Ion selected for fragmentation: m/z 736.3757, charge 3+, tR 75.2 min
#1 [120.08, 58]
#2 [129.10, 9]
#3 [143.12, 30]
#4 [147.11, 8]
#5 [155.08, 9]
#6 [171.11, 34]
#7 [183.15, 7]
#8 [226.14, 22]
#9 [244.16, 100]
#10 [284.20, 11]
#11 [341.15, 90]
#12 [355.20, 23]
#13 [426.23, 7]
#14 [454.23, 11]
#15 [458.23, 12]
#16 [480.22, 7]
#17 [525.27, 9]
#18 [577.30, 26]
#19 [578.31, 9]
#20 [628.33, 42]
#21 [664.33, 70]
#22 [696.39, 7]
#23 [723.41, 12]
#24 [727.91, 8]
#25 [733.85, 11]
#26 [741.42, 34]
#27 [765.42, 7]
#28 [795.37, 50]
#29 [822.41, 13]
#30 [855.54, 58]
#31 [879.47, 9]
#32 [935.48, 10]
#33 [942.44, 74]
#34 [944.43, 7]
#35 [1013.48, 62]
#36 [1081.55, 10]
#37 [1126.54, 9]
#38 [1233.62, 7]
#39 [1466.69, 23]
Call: AVITDAGLPGADLAFMSGFEPK
Assignment confidence: firm, 99%
Chemical formula: C100H155N23O31S
Calculated mass: 2206.0980 Da
Mass error: +3.3 ppm
Source protein: aminomethyltransferase (gcvT, Q578L1)
Neutral mass: 2206.105 Da
Stretches of unproven order: A1-V2, T4-G7, P9-D12, G18-E20
Assigned peaks: 244.16 [y2] | 341.15 [int(PGAD)] | 942.44 [y8] | 664.33 [y6] | 1013.48 [y9] | 120.08 [imm(F)] | 795.37 [y7] | 628.33 [b7] | 741.42 [b8] | 171.11 [b2] | 143.12 [a2] | 577.30 [y5] | 1466.69 [y14] | 355.20 [y3-H2O] | 723.41 [b8-H2O] | 733.85 [y14 2+] | 284.20 [b3] | 454.23 [int(PGADL)] | 1081.55 [b12] | 129.10 [y1-H2O] | 525.27 [int(PGADLA)] | 155.08 [int(PG)] | 147.11 [y1]

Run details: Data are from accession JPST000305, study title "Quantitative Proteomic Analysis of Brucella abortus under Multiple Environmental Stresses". The sample material stems from Brucella abortus. The sample: strain: 104-M; material: cells. The peptides come from proteins digested with trypsin. The peptides were measured on Q Exactive.